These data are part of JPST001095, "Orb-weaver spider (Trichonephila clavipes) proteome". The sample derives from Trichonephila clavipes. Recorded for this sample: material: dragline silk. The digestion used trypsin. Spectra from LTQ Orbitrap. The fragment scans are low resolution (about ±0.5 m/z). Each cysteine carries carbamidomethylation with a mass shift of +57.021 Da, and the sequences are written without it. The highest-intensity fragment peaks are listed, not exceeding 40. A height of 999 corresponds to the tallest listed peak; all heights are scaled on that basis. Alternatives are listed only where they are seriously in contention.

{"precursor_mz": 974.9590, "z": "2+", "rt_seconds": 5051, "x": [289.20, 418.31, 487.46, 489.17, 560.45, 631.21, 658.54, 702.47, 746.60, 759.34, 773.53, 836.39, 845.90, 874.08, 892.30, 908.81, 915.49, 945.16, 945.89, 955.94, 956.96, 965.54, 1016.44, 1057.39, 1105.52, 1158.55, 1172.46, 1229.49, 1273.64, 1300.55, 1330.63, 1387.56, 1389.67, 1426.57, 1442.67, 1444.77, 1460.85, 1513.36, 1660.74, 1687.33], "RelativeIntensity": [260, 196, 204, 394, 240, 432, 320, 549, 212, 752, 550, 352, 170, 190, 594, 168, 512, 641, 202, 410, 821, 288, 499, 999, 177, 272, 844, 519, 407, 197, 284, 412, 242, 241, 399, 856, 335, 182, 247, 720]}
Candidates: no peptide assigned
Measured neutral mass: 1947.903 Da